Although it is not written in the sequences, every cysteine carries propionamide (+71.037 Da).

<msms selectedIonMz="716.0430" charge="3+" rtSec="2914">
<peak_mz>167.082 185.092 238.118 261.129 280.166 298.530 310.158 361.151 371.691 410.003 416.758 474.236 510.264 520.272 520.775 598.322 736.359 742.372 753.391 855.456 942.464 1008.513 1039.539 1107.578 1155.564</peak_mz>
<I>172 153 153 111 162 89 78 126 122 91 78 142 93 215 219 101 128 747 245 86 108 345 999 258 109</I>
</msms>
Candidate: DKPQANVPSAVPSLPAGSGPEK
Reliability: about even, 60%
Neutral mass: 2145.107 Da
What each peak is: y(8) (742.372), y(8)++ (371.691), y(9) (855.456), y(11) (1039.539), y(11)++ (520.272), b(7) (753.391), b(10) (1008.513), b(11) (1107.578), b(7)-NH3 (736.359), internal-PS-H2O (167.082), internal-PS (185.092), internal-PQANV (510.264), y(11)++ isotope (520.775)

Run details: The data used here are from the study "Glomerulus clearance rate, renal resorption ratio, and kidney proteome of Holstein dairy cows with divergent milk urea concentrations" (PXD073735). Species sampled: Bos taurus. The sample: strain: German Holstein; material: kidney cortex and medulla; medium: total mixed ration, 15% crude protein. Proteins were cut into peptides with trypsin. Spectra were acquired on Q Exactive HF.